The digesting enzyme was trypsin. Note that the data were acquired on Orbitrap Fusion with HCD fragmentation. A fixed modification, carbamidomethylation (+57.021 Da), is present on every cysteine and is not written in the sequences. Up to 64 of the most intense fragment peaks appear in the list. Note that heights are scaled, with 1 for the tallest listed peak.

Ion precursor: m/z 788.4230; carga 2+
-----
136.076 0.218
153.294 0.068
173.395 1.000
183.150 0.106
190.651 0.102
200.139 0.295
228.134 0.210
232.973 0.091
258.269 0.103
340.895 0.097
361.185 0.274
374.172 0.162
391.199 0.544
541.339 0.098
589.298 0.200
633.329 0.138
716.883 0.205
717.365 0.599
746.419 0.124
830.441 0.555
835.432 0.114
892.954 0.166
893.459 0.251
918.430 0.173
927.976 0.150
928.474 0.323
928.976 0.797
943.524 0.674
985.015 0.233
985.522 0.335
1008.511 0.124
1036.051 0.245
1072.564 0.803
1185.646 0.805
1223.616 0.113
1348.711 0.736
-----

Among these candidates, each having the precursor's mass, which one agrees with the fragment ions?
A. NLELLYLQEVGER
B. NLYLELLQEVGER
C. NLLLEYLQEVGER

B; NLYLELLQEVGER.

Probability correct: 99%
Fragment ions: y10 1185.646 | y9 1072.564 | y11 1348.711 | y8 943.524 | y6 717.365 | y7 830.441 | b3 391.199 | a2 200.139 | y3 361.185 | Y immonium 136.076 | b2 228.134 | y5 589.298 | b3-NH3 374.172 | b5 633.329 | b6 746.419